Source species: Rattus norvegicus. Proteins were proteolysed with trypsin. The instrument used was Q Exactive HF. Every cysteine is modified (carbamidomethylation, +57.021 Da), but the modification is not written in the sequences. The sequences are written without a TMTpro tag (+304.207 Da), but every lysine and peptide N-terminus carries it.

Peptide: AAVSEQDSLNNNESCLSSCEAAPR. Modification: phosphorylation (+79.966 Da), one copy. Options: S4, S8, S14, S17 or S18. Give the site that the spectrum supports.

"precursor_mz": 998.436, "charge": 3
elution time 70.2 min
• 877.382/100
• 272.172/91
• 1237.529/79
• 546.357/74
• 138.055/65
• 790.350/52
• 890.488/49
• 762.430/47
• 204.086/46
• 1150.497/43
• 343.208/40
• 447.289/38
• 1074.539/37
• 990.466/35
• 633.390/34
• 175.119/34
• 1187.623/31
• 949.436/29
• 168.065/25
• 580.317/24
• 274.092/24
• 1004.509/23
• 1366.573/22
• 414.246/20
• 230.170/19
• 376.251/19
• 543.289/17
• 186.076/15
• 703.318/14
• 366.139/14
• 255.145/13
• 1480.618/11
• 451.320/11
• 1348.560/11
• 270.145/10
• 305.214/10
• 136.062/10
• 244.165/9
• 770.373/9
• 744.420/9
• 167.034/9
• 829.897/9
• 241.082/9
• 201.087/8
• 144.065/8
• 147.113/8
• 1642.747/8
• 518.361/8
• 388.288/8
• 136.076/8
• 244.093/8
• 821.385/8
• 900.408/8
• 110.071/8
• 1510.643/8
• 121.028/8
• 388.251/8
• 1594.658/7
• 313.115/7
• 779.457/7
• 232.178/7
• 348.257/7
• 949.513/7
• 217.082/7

The position is S8, as in AAVSEQDS(ph)LNNNESCLSSCEAAPR. The signal assigned to b4+ at 633.390, b5+ at 762.430 and b6+ at 890.488 is compatible with S8 and not with S4. Placement on S8 fits y11+ at 1237.529, y12+ at 1366.573 and y13+ at 1480.618; placement on S14 does not. It is S8, and not S17, that fits y8+ at 877.382, y10+ at 1150.497 and y11+ at 1237.529.

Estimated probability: 99%
Fragment ions:
y1+	175.119
int EA	201.087
int SE	217.082
int QD	244.093
y2-NH3+	255.145
y2+	272.172
intact tag	305.214
y3+	343.208
a1+	348.257
b1+	376.251
y4+	414.246
b2+	447.289
a3+	518.361
y5+	543.289
b3+	546.357
b4+	633.390
y6+	703.318
b5-H2O+	744.420
b5+	762.430
y7+	790.350
y8+	877.382
b6+	890.488
y9+	990.466
b8-H3PO4+	1074.539
y10+	1150.497
b9-H3PO4+	1187.623
y11+	1237.529
y12-H2O+	1348.560
y12+	1366.573
y13+	1480.618
y14+	1594.658